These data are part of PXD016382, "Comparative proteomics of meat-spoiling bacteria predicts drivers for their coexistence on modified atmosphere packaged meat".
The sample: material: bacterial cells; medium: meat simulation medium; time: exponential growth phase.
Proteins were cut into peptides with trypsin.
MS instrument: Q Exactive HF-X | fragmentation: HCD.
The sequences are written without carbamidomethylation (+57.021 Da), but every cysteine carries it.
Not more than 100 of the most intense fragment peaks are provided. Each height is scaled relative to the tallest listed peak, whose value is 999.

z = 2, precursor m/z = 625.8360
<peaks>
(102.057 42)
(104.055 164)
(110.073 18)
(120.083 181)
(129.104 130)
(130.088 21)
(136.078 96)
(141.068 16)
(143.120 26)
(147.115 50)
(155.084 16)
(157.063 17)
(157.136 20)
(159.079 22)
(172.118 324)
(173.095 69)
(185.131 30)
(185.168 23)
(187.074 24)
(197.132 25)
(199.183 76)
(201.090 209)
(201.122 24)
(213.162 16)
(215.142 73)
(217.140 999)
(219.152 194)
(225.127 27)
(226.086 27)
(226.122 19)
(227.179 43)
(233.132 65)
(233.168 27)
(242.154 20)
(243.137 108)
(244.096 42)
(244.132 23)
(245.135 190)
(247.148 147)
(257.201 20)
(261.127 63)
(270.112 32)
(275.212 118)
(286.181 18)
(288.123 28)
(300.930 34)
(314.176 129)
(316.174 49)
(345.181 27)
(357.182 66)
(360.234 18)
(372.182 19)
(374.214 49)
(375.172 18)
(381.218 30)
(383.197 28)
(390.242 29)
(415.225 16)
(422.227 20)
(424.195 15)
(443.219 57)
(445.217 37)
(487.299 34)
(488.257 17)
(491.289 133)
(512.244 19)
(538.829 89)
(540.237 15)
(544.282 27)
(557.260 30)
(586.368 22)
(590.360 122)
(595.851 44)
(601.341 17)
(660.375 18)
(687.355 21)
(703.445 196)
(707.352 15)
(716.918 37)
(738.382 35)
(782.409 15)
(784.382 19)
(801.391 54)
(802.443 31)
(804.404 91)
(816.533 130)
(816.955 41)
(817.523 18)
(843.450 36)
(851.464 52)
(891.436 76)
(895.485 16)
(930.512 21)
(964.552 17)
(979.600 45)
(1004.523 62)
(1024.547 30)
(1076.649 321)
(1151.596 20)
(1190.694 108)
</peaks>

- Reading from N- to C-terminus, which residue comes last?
  Lysine, symbol K.

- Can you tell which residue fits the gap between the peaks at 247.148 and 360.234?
  Difference 113.086, in line with leucine or isoleucine (L/I) (residue mass 113.084).

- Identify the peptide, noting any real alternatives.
  VFLSPYYFSK
Confidence in the match: 99%

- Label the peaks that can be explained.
  F immonium = 120.083, y1-H2O = 129.104, y1-NH3 = 130.088, Y immonium = 136.078, y1 = 147.115, a2 = 219.152, b2 = 247.148, b3 = 360.234, y3 = 381.218, y4 = 544.282, y5 = 707.352, y6 = 804.404, y7 = 891.436, y8 = 1004.523, y9 = 1151.596

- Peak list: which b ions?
  b2 and b3.

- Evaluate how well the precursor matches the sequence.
  Calculation gives m/z 625.8264, hence an error of +15.3 ppm.

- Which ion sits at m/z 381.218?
  m/z 381.218 is labelled y3, which refers to the last 3 residues (FSK), charge 1+.